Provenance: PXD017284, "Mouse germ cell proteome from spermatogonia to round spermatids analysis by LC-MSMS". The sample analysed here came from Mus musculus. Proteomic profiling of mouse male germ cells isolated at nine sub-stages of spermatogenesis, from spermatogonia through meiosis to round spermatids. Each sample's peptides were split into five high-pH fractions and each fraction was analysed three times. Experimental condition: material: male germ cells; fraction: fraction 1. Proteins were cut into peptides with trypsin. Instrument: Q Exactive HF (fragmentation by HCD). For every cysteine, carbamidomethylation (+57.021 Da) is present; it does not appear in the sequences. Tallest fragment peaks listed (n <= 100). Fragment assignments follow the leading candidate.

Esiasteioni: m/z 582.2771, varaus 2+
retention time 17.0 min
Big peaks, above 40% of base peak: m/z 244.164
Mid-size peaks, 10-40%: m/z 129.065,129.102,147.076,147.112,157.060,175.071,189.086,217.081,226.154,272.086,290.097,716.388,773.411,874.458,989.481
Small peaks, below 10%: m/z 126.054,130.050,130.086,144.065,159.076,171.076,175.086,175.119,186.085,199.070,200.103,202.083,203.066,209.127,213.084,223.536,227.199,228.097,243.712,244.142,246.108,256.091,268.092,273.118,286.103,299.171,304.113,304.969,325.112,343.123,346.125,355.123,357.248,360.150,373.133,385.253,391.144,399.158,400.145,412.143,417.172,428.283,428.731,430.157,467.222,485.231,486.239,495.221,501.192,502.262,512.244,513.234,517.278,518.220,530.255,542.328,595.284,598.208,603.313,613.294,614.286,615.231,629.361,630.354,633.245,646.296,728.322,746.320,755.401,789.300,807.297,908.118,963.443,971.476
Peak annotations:
147.11  y1 +K
244.16  y2 +P
357.25  y3 +L
428.28  y4 +A
542.33  y5 +N
629.36  y6 +S
716.39  y7 +S
773.41  y8 +G
874.46  y9 +T
989.48  y10 +D
175.07  b2 +SS
290.10  b3 +D
391.14  b4 +T
129.10  y1-H2O
130.09  y1-NH3
226.15  y2-H2O
755.40  y8-H2O
428.73  y9-H2O++
971.48  y10-H2O
486.24  y10-H2O++
157.06  b2-H2O
272.09  b3-H2O
373.13  b4-H2O
430.16  b5-H2O
789.30  b9-H2O
147.08  a2
159.08  int. TG
186.09  int. NA
189.09  int. DT-CO
199.07  int. DT-H2O
202.08  int. SN
203.07  int. SD
217.08  int. DT
228.10  int. TGS-H2O
246.11  int. TGS
273.12  int. SNA
286.10  int. SDT-H2O
299.17  int. NAL
304.11  int. SDT
360.15  int. SSNA
Candidate sequences: {"SSDTGSSNALPK": "99%"}
Elemental formula: C46H78N14O21 | Mass error: -6.0 ppm | Intensity explained: 79% | Bonds covered: 10 of 11 | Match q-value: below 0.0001 | Taxon: Mus musculus | Measured neutral mass: 1162.540 Da | Order taken from the database: none